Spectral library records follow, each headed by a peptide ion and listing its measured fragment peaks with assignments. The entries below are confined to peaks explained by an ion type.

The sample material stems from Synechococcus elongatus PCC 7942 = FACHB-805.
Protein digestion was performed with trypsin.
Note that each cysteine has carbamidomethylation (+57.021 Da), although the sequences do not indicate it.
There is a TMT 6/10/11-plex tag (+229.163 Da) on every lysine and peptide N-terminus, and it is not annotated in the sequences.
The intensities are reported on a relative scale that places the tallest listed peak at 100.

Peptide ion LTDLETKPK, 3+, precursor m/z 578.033
230.170 | 100 tag ion
315.259 | 17 a1
343.254 | 21 b1
376.276 | 12 y1
444.302 | 7 b2
466.321 | 27 y4^2
473.329 | 76 y2
530.841 | 8 y5^2
559.329 | 48 b3
587.384 | 44 y6^2
630.384 | 23 b7^2
644.901 | 7 y7^2
672.413 | 11 b4
695.421 | 22 y8^2
801.456 | 20 b5
P(correct): 0.99